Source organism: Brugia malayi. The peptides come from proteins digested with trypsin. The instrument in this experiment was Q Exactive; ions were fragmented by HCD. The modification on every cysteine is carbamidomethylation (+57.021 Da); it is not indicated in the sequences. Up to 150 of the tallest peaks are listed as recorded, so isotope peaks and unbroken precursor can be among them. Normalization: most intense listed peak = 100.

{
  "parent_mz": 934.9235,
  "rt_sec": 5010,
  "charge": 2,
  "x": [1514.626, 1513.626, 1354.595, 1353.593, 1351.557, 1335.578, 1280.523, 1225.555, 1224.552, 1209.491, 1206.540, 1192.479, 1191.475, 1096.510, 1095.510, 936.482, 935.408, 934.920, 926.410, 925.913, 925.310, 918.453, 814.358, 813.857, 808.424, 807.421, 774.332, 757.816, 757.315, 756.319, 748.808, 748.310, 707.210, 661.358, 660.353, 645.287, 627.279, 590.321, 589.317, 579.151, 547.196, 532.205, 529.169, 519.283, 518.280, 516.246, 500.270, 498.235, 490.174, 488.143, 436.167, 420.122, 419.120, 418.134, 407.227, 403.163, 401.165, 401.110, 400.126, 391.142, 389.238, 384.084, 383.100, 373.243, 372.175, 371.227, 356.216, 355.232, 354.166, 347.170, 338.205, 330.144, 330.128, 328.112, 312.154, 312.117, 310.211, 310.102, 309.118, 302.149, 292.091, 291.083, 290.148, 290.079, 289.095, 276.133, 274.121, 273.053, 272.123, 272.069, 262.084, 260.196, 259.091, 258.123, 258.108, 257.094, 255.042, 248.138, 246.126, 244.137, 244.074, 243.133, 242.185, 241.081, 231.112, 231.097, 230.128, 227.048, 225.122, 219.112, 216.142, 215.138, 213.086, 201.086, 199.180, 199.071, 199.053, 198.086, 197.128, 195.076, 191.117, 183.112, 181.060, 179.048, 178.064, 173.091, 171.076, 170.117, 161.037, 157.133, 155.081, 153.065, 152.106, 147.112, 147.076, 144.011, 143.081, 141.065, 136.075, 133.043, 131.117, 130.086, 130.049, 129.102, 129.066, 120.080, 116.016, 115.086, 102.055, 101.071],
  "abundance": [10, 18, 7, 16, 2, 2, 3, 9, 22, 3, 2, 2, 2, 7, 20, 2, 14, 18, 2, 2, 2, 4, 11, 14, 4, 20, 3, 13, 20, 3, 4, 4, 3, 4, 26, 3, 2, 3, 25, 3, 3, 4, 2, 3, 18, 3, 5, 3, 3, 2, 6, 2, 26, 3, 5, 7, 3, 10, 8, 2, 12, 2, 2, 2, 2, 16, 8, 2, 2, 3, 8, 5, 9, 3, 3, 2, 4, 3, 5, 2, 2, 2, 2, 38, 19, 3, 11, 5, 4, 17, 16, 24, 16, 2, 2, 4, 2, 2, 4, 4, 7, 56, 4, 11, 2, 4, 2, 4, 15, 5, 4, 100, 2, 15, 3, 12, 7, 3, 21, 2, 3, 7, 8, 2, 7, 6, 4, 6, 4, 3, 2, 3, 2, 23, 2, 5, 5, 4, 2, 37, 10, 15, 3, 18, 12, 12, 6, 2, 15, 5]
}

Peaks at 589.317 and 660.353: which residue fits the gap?
The spacing comes out at 71.036. That corresponds to alanine (A), residue mass 71.037.

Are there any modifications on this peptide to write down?
No, there is none to report.

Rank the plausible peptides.
1. ELICEECQFAAEELK (secure, 99%)

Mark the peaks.
imm Q at 101.071 | a1 at 102.055 | internal AA-CO at 115.086 | imm F at 120.080 | y1-H2O at 129.102 | y1-NH3 at 130.086 | imm C(cam) at 133.043 | internal AA at 143.081 | y1 at 147.112 | internal AE-CO at 173.091 | internal FA-CO at 191.117 | internal AE at 201.086 | a2 at 215.138 | a2 iso1 at 216.142 | internal FA at 219.112 | b2-H2O at 225.122 | internal EE-CO at 231.097 | internal EE-H2O at 241.081 | y2-H2O at 242.185 | b2 at 243.133 | b2 iso1 at 244.137 | internal IC-CO at 246.126 | internal QF-CO at 248.138 | internal EE at 259.091 | y2 at 260.196 | internal CE-CO at 262.084 | internal CE-H2O at 272.069 | internal AAE at 272.123 | internal IC at 274.121 | internal QF at 276.133 | internal CQ at 289.095 | internal CE at 290.079 | internal FAA at 290.148 | internal CE iso1 at 291.083 | internal AEE-H2O at 312.117 | internal AEE at 330.128 | b3-H2O at 338.205 | internal QFA at 347.170 | internal EEL-H2O at 354.166 | b3 at 356.216 | y3-H2O at 371.227 | internal EEL at 372.175 | y3 at 389.238 | internal ECQ-H2O at 400.126 | internal CEE-H2O at 401.110 | internal AAEE at 401.165 | internal ICE at 403.163 | internal ECQ at 418.134 | internal CEE at 419.120 | internal CEE iso1 at 420.122 | b4-H2O at 498.235 | y4-H2O at 500.270 | b4 at 516.246 | y4 at 518.280 | y4 iso1 at 519.283 | internal ICEE at 532.205 | internal CEEC at 579.151 | y5 at 589.317 | y5 iso1 at 590.321 | b5-H2O at 627.279 | b5 at 645.287 | y6 at 660.353 | y6 iso1 at 661.358 | y12-H2O++ at 748.310 | y12-NH3++ at 748.808 | b6-H2O at 756.319 | y12++ at 757.315 | y12++ iso1 at 757.816 | b6 at 774.332 | y7 at 807.421 | y7 iso1 at 808.424 | y13++ at 813.857 | y13++ iso1 at 814.358 | y8-NH3 at 918.453 | parent-H2O++ at 925.913 | parent-H2O++ iso1 at 926.410 | parent++ at 934.920 | y9 at 1095.510 | y9 iso1 at 1096.510 | b9-H2O at 1191.475 | b9-H2O iso1 at 1192.479 | y10-H2O at 1206.540 | b9 at 1209.491 | y10 at 1224.552 | y10 iso1 at 1225.555 | b10 at 1280.523 | y11-H2O at 1335.578 | b11 at 1351.557 | y11 at 1353.593 | y11 iso1 at 1354.595 | y12 at 1513.626 | y12 iso1 at 1514.626

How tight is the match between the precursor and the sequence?
The calculated m/z is 934.9239, so the error is -0.4 ppm.

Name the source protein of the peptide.
BMA-SPP-10 (bma-spp-10, A0A1U7F3L5), residues 143 to 157.